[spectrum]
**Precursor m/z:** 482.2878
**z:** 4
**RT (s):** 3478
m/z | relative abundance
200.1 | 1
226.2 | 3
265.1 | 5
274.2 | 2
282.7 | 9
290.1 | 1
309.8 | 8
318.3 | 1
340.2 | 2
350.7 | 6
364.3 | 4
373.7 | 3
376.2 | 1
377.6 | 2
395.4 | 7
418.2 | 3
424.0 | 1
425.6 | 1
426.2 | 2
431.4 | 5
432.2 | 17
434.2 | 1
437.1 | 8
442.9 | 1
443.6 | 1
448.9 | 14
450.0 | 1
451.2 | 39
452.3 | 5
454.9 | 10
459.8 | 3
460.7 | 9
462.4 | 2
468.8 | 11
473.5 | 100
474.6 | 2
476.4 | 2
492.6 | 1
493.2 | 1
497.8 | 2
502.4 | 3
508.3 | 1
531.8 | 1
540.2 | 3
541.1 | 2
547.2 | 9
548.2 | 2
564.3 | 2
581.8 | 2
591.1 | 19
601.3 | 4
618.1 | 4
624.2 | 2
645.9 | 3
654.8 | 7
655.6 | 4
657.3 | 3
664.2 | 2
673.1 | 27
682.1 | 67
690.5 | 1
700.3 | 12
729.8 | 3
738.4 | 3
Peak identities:
y1 +K(+304.21): 451.2
y2++ +L: 282.7
y5++ +PFD: 462.4
y6++ +R: 540.2
y7++ +T: 591.1
y8++ +Q: 654.8
y8+++: 437.1
y9+++ +A: 460.7
b1 +(+304.21)-L: 418.2
b2 +E: 547.2
b3 +A: 618.1
b3++: 309.8
b6++ +QTR: 502.4
b9++ +PFD: 682.1
b10++ +L: 738.4
y1 isotope: 452.3
b2 isotope: 548.2
Possible peptides:
* (+304.21)-LEAQTRPFDLK(+304.21) | almost certain, 99%
Modified residues: a TMTpro tag on the N-terminus and a TMTpro tag on K11
Intensity explained: 41%
Cleavages seen: 8 of 10
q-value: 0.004
Taxon: Homo sapiens
Neutral mass: 1925.122 Da

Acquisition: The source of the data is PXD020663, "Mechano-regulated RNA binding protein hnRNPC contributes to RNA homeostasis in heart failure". The sample material stems from Homo sapiens. Proteins were subjected to digestion with trypsin. Data were collected with CID fragmentation on Orbitrap Fusion Lumos. Fragment masses are of low resolution, good to about 0.5 m/z.